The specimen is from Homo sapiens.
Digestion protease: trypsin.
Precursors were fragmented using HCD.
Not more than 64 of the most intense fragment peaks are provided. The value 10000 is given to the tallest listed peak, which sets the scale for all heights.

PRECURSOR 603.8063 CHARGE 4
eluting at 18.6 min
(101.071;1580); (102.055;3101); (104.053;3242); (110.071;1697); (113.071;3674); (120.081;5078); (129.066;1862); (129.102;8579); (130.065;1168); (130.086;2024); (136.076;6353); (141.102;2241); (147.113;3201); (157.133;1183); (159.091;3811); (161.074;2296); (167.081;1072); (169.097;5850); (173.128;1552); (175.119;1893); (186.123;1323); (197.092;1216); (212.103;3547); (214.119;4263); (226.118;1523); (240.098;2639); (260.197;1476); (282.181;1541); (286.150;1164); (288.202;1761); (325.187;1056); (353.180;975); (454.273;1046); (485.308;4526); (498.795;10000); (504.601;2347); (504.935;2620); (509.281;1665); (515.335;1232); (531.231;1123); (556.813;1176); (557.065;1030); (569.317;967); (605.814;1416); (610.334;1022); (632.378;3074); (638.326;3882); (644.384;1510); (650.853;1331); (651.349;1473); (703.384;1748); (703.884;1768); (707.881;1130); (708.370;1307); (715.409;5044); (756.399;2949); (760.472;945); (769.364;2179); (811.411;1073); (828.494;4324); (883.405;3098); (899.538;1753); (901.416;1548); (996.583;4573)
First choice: EQIREMNPNYTEFKFPQIK (prob. 0.99)
Modifications: none
Elemental formula: C109H166N28O32S
Backbone bonds with an ion: 9 of 18
Matched peaks:
ion	m/z
imm Q	101.071
a1	102.055
imm M	104.053
imm F	120.081
y1-H2O	129.102
y1-NH3	130.086
imm Y	136.076
y1	147.113
b2-H2O	240.098
y2	260.197
b3-H2O	353.180
y7²⁺	454.273
y4	485.308
y12³⁺	504.601
y12³⁺ 13C	504.935
b4-H2O	509.281
internal REMN	531.231
y9²⁺	569.317
y5	632.378
b5-H2O	638.326
y10²⁺	650.853
y10²⁺ 13C	651.349
y12²⁺	756.399
y6	760.472
b6-H2O	769.364
b7-H2O	883.405
b7	901.416